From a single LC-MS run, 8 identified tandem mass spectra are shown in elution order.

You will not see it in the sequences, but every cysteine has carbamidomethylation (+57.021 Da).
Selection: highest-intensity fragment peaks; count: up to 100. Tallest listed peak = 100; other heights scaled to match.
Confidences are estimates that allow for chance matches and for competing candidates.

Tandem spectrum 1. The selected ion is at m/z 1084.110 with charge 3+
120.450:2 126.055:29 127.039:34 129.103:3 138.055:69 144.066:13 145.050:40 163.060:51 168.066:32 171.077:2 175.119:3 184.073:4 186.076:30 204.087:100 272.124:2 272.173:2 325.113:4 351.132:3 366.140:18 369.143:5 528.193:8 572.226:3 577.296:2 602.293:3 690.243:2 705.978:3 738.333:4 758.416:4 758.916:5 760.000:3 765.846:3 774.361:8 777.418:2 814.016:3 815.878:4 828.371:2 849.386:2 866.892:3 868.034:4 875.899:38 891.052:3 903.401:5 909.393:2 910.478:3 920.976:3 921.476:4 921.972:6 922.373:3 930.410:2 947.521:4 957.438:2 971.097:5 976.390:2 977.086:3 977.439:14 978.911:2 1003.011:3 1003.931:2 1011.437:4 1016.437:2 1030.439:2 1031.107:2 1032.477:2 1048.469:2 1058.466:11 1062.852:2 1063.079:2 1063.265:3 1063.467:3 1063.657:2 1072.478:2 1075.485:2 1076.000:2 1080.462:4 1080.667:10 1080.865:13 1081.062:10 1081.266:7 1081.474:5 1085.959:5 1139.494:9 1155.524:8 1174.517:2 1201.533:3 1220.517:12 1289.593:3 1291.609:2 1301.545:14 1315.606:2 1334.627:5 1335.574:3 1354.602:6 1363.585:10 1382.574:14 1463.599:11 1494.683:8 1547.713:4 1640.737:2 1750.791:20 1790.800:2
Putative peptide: FQHENDTVVESSR plus an N-glycan near 1703 Da; its composition is open (fairly high, 90%)
Neutral mass: 3249.308 Da
Fragment matches: HexNAc = 204.087 | HexNAc fragment = 138.055 | Y1 2+ = 875.899 | HexNAc-2H2O = 168.066 | HexNAc-H2O = 186.076 | Y1 = 1750.791 | HexHexNAc = 366.140 | Y2 2+ = 977.439 | HexNAc fragment = 144.066 | Y5 2+ = 1220.517 | Y3 2+ = 1058.466 | Y4 2+ = 1139.494 | Y0 2+ = 774.361 | Hex2HexNAc = 528.193 | Y0 = 1547.713 | Y5 3+ = 814.016 | y1 = 175.119 | Y4 3+ = 760.000 | Y3 3+ = 705.978 | y7 = 777.418 | y5 = 577.296

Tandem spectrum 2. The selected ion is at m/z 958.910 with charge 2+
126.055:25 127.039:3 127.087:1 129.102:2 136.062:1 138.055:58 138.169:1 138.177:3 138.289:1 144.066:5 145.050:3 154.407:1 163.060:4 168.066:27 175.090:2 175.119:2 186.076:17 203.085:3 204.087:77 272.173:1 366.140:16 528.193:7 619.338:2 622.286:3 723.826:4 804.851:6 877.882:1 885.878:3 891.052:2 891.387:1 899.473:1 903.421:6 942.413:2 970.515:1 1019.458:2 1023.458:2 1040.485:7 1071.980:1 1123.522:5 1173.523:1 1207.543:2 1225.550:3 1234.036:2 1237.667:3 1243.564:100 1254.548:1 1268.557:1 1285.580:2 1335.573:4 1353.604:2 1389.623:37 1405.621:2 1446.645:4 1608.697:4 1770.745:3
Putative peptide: AMVYEN[+876.3223]ASR (fairly high, 90%)
Chemical formula: C77H125N15O39S
Intensity explained: 80%
Bond coverage: 2 of 8
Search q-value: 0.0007
Neutral mass: 1915.805 Da
Fragment matches: Y1 = 1243.564 | HexNAc = 204.087 | HexNAc fragment = 138.055 | Y1+Fuc = 1389.623 | HexNAc-2H2O = 168.066 | HexNAc-H2O = 186.076 | HexHexNAc = 366.140 | Hex2HexNAc = 528.193 | Y0 = 1040.485 | Y3 2+ = 804.851 | HexNAc fragment = 144.066 | Y2 2+ = 723.826 | Y3 = 1608.697 | Y2 = 1446.645 | Y1 2+ = 622.286 | Y4 2+ = 885.878 | Y4 = 1770.745 | b2 = 203.085 | y1 = 175.119 | a2 = 175.090

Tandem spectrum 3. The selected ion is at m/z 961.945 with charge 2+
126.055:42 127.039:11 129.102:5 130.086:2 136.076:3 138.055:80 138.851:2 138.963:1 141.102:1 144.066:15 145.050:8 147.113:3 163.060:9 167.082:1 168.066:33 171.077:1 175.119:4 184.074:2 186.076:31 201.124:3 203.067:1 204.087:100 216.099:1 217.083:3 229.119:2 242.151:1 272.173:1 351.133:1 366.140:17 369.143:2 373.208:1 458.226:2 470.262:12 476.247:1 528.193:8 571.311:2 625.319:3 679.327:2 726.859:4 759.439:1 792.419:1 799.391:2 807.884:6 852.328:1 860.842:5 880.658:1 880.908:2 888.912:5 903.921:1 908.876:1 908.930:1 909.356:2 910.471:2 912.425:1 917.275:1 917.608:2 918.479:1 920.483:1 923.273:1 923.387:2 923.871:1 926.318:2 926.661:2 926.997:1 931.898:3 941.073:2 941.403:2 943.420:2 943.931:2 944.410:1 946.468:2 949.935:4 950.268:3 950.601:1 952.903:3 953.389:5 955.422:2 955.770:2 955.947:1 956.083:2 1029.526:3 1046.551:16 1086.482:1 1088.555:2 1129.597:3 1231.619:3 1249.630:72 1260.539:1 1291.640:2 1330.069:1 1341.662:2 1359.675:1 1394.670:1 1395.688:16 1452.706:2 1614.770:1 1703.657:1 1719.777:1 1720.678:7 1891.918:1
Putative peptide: SEIQIN[+876.3223]NTK (fairly high, 90%)
Chemical formula: C77H131N15O41
Intensity explained: 67%
Bond coverage: 5 of 8
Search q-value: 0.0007
Neutral mass: 1921.875 Da
Fragment matches: HexNAc = 204.087 | HexNAc fragment = 138.055 | Y1 = 1249.630 | HexNAc-2H2O = 168.066 | HexNAc-H2O = 186.076 | HexHexNAc = 366.140 | Y1+Fuc = 1395.688 | Y0 = 1046.551 | HexNAc fragment = 144.066 | Hex2HexNAc = 528.193 | Y3 2+ = 807.884 | y1-H2O = 129.102 | Y4 2+ = 888.912 | Y2 2+ = 726.859 | Y1 2+ = 625.319 | y1 = 147.113 | b2 = 217.083 | b4 = 458.226 | y1-NH3 = 130.086 | Y2 = 1452.706 | b5 = 571.311 | b7 = 799.391 | int(IQ) = 242.151 | Y3 = 1614.770 | int(NT) = 216.099 | y4 = 476.247

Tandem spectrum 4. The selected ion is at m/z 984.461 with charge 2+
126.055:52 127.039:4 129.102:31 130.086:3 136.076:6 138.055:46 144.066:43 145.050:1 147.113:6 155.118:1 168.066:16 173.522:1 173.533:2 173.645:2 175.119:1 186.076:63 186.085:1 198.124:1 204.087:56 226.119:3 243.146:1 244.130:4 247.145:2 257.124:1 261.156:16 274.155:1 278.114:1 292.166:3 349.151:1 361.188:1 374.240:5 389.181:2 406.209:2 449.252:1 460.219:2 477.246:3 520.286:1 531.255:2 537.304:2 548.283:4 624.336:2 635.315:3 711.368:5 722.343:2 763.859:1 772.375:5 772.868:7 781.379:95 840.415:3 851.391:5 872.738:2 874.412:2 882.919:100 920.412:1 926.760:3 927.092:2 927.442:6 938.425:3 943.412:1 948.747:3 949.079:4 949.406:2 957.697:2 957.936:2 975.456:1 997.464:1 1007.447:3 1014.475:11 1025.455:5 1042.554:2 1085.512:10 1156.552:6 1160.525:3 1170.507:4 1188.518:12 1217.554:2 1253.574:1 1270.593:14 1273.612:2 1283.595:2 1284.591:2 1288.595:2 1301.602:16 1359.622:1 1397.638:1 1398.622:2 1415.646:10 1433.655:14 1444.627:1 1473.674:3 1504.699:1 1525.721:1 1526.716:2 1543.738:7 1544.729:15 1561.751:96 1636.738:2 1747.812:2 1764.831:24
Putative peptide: KYNAASSESSYLNK plus O-linked sugar of composition HexNAc2 (+406.159 Da), site not determined (fairly high, 90%)
Neutral mass: 1966.907 Da
Fragment matches: Y1 2+ = 882.919 | Y0 = 1561.751 | Y0 2+ = 781.379 | HexNAc-H2O = 186.076 | HexNAc = 204.087 | HexNAc fragment = 138.055 | HexNAc fragment = 144.066 | y1-H2O = 129.102 | Y1 = 1764.831 | b12 = 1301.602 | y2 = 261.156 | HexNAc-2H2O = 168.066 | y13 = 1433.655 | y12 = 1270.593 | b11 = 1188.518 | y9 = 1014.475 | y10 = 1085.512 | b13 = 1415.646 | y11 = 1156.552 | y1 = 147.113 | Imm-Y = 136.076 | y8 = 927.442 | y3 = 374.240 | b8 = 851.391 | b10 = 1025.455 | y6 = 711.368 | b11-H2O = 1170.507 | b5 = 548.283 | y2-NH3 = 244.130 | y1-NH3 = 130.086 | b2 = 292.166 | b9 = 938.425 | b4 = 477.246 | b6 = 635.315 | a11 = 1160.525 | y7 = 840.415 | b10-H2O = 1007.447 | a12 = 1273.612 | y4 = 537.304 | y5 = 624.336 | b12-H2O 13C = 1284.591 | b12-H2O = 1283.595 | b3 = 406.209 | b3-NH3 = 389.181 | b13-NH3 = 1398.622 | b4-NH3 = 460.219 | b7 = 722.343 | b5-NH3 = 531.255 | a4 = 449.252 | y12-NH3 = 1253.574 | int(YN) = 278.114 | b2-H2O = 274.155 | b9-H2O = 920.412 | int(YNA) = 349.151 | y2-H2O = 243.146 | a10 = 997.464 | int(NAA) = 257.124 | a5 = 520.286 | b13-H2O = 1397.638

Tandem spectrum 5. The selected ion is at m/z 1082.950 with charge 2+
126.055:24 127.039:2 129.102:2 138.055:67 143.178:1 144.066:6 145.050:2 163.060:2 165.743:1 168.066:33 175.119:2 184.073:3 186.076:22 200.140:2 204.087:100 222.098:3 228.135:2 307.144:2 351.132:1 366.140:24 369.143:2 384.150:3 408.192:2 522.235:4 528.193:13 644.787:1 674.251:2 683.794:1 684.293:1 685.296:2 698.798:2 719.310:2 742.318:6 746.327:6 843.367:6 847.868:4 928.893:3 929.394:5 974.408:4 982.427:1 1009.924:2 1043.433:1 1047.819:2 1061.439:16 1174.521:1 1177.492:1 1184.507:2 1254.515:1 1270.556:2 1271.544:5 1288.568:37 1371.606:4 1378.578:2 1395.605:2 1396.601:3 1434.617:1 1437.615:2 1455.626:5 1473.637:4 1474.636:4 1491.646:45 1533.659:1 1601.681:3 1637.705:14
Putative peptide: NISMTGYNTCK and an N-glycan of composition HexNAc2Hex2Fuc1 (+876.322 Da), position not fixed by the fragments (fairly high, 90%)
Neutral mass: 2163.885 Da
Fragment matches: HexNAc = 204.087 | HexNAc fragment = 138.055 | Y1 = 1491.646 | Y0 = 1288.568 | HexNAc-2H2O = 168.066 | HexHexNAc = 366.140 | HexNAc-H2O = 186.076 | y9 = 1061.439 | Y1+Fuc = 1637.705 | Hex2HexNAc = 528.193 | y7 = 843.367 | HexNAc fragment = 144.066 | Y1 2+ = 746.327 | y6 = 742.318 | Y3 2+ 13C = 929.394 | y8 = 974.408 | Y2 2+ = 847.868 | y4 = 522.235 | Y3 2+ = 928.893 | a2 = 200.140 | b2 = 228.135 | y5 = 685.296 | y3 = 408.192 | Y4 2+ = 1009.924 | y2 = 307.144 | y1-H2O = 129.102 | y10 = 1174.521 | y9-H2O = 1043.433 | Y0 2+ = 644.787 | b9 = 982.427

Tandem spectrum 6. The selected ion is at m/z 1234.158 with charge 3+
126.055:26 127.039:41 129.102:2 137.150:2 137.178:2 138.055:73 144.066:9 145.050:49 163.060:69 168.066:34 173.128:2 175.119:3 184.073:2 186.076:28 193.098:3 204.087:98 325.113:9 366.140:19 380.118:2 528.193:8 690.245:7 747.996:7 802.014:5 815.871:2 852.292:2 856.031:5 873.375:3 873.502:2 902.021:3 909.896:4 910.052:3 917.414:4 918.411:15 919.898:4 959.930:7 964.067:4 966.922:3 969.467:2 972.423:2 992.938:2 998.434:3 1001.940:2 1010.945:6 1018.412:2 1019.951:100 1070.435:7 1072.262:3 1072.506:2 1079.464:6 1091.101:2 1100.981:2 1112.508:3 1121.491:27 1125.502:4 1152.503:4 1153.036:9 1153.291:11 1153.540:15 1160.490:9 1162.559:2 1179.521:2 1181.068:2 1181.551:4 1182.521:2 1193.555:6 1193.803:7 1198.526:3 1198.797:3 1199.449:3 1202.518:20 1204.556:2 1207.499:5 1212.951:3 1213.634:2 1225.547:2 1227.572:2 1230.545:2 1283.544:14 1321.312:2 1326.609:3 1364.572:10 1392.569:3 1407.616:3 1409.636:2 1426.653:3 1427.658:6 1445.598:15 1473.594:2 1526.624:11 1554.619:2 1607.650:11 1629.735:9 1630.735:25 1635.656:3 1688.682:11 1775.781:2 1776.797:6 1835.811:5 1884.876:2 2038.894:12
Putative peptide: TVN[+1864.6342]NSLHGGCYGENWK (fairly high, 90%)
Chemical formula: C148H230N26O81S
Intensity explained: 50%
Bond coverage: 3 of 15
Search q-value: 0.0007
Neutral mass: 3699.452 Da
Fragment matches: Y1 2+ = 1019.951 | HexNAc = 204.087 | HexNAc fragment = 138.055 | HexNAc-2H2O = 168.066 | HexNAc-H2O = 186.076 | Y2 2+ = 1121.491 | Y3 2+ = 1202.518 | HexHexNAc = 366.140 | Y0 2+ = 918.411 | Y4 2+ = 1283.544 | Y1 = 2038.894 | Y5 2+ = 1364.572 | HexNAc fragment = 144.066 | Hex2HexNAc = 528.193 | y9 = 1070.435 | Y2 3+ = 747.996 | Y4 3+ = 856.031 | y10 = 1207.499 | Y3 3+ = 802.014 | Y0 = 1835.811 | Y5 3+ = 910.052 | y12 = 1407.616 | y1-H2O = 129.102 | a2 = 173.128

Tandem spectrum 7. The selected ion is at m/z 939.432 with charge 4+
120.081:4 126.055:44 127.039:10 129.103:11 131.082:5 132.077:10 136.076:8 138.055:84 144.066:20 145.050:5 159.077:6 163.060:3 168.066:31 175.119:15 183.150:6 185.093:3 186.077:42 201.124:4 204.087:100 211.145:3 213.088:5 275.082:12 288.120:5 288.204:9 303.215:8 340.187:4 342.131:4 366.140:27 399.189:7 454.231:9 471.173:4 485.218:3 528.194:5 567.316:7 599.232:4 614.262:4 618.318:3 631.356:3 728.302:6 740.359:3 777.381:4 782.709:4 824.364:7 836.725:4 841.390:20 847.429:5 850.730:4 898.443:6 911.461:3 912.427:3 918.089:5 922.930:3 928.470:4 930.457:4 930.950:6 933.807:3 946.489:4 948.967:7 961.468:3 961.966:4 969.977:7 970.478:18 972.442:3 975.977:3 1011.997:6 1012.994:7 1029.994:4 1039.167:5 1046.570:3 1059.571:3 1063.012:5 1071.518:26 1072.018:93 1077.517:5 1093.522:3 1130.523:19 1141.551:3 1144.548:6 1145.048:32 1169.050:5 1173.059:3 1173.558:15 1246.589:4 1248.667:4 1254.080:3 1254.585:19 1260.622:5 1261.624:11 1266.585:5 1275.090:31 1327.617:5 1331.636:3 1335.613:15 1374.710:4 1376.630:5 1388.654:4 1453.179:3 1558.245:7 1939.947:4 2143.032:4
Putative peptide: NCPIENIPDEEQEQTLEAETESYRPIER + O-linked sugar of composition HexNAc1Hex1 (+365.132 Da) (site open) (fairly high, 90%)
Neutral mass: 3753.699 Da
Fragment matches: HexNAc = 204.087 | HexNAc fragment = 138.055 | HexNAc-H2O = 186.077 | y21 2+ = 1275.090 | HexNAc-2H2O = 168.066 | HexHexNAc = 366.140 | b7 = 841.390 | HexNAc fragment = 144.066 | Y0 3+ = 1130.523 | y1 = 175.119 | b2 = 275.082 | y10-H2O = 1261.624 | int(PIEN) = 454.231 | Imm-Y = 136.076 | int(PIENI) = 567.316 | y26 2+ = 1558.245 | b7-NH3 = 824.364 | int(PI-CO) = 183.150 | b6 = 728.302 | y21-NH3 2+ = 1266.585 | y26 3+ = 1039.167 | int(PD) = 213.088 | y14 2+ = 847.429 | y19 2+ = 1169.050 | int(PIE) = 340.187 | int(PDE) = 342.131 | int(PDEE) = 471.173 | y23 2+ = 1388.654 | int(PDEEQ) = 599.232 | b5 = 614.262 | y24 2+ = 1453.179 | int(PD-CO) = 185.093 | y16 2+ = 975.977 | y15 2+ = 911.461 | b4 = 485.218 | y22 2+ = 1331.636 | int(PI) = 211.145 | y12 2+ = 740.359

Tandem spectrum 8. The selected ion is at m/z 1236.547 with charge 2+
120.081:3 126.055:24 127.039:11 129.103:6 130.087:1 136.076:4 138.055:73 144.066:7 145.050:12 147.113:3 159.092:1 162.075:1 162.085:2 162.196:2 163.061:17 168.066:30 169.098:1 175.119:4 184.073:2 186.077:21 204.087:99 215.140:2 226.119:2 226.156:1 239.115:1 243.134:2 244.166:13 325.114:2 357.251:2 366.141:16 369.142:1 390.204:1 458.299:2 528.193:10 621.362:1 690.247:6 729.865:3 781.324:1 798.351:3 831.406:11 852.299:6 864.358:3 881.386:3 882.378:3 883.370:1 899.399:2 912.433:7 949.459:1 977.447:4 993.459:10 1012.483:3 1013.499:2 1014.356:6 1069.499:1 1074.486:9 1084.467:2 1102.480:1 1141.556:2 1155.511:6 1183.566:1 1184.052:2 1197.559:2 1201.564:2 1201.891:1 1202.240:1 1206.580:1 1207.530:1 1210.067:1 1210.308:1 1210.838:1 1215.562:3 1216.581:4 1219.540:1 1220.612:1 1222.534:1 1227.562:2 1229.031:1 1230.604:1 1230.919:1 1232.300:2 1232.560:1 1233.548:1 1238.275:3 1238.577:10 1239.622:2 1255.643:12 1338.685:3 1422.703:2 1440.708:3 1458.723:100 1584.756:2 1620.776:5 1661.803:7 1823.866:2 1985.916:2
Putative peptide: IEFMNYTIPK carrying about 1216 Da of N-glycan of unsettled composition (fairly high, 90%)
Neutral mass: 2471.079 Da
Fragment matches: Y1 = 1458.723 | HexNAc = 204.087 | HexNAc fragment = 138.055 | HexNAc-2H2O = 168.066 | HexNAc-H2O = 186.077 | HexHexNAc = 366.141 | y2 = 244.166 | Y0 = 1255.643 | Y2 2+ = 831.406 | Hex2HexNAc = 528.193 | Y4 2+ = 993.459 | Y5 2+ = 1074.486 | Y3 2+ = 912.433 | HexNAc fragment = 144.066 | Y2 = 1661.803 | y1-H2O = 129.103 | Imm-Y = 136.076 | b8 = 1012.483 | b7-NH3 = 882.378 | b6 = 798.351 | b7-H2O = 881.386 | Y1 2+ = 729.865 | Imm-F = 120.081 | y1 = 147.113 | b2 = 243.134 | Y4 = 1985.916 | b7 = 899.399 | Y3 = 1823.866 | a2 = 215.140 | y4 = 458.299 | y3 = 357.251 | b6-NH3 = 781.324 | y1-NH3 = 130.087 | y2-H2O = 226.156 | b3 = 390.204 | y5 = 621.362

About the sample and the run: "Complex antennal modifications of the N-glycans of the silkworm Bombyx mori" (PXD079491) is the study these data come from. Organism: Bombyx mori. The study characterises the N-glycome and N-glycoproteome of the silkworm Bombyx mori larvae and pupae, including virus-susceptible and virus-resistant strains, and finds glucuronylated and phosphorylcholine-modified glycans. The deposited run is a HILIC-enriched tryptic glycopeptide sample used to identify which proteins carry these glycans. Proteins were cut into peptides with trypsin. Which instrument and fragmentation? Q Exactive HF and HCD.